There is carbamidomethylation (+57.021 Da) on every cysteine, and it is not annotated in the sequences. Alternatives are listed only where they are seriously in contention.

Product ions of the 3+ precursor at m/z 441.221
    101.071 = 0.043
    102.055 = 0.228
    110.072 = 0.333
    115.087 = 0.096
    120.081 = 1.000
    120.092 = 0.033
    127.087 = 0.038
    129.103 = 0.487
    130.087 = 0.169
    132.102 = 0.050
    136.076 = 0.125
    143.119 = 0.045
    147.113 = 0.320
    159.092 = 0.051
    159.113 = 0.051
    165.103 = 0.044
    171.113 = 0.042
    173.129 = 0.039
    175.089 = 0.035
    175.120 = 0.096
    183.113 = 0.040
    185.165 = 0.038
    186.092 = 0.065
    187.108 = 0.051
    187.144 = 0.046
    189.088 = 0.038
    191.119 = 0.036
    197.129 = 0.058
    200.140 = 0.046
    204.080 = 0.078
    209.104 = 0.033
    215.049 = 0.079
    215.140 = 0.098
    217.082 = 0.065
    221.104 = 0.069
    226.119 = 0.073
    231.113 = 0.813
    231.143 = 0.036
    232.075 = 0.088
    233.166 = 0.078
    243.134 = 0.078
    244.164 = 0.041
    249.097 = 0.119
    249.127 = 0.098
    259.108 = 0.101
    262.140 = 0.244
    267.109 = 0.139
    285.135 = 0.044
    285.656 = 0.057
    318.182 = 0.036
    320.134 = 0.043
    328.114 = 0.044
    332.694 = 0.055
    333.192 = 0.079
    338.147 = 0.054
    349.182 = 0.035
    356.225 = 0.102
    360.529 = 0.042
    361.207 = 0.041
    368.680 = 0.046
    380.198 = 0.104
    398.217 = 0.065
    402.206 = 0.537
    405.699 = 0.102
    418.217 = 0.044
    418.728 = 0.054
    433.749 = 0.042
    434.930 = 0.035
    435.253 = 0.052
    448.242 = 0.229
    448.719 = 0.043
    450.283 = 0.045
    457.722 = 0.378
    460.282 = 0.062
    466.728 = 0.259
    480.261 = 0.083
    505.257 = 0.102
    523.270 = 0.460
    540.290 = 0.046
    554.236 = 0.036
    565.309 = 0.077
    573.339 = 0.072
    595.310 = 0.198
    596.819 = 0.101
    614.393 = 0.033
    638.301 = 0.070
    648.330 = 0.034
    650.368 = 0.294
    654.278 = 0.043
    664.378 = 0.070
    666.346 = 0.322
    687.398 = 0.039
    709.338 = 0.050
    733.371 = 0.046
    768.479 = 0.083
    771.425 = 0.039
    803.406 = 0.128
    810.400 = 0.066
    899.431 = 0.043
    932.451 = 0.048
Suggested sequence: EFLEHAFSVDK
Conf.: 0.99
Theoretical neutral mass: 1320.6350 Da
Bonds covered: 9 of 10
Precursor neutral mass: 1320.641 Da
Specificity: one end was not made by the enzyme
Stretches of unproven order: E1-F2
Explained peaks: 102.055 a1 | 110.072 imm(H) | 120.081 imm(F) | 129.103 y1-H2O | 130.087 y1-NH3 | 147.113 y1 | 159.113 int(SV-CO) | 187.108 int(SV) | 209.104 int(HA) | 215.140 int(LE-CO) | 243.134 int(LE) | 249.097 int(EH-H2O) | 249.127 a2 | 259.108 b2-H2O | 262.140 y2 | 267.109 int(EH) | 320.134 int(EHA-H2O) | 338.147 int(EHA) | 349.182 y9^3+ | 361.207 y3 | 402.206 y7^2+ | 448.242 y4 | 457.722 y8-H2O^2+ | 466.728 y8^2+ | 523.270 y9^2+ | 595.310 y5 | 638.301 b5-H2O | 648.330 y6-H2O | 666.346 y6 | 709.338 b6-H2O | 803.406 y7 | 932.451 y8

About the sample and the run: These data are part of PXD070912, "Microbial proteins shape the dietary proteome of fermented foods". Sample details: material: tempeh; extract: SDS lysate, S-Trap tryptic peptides. The enzyme used for digestion was trypsin. Instrument used: Orbitrap Exploris 480. Fragmentation used: HCD.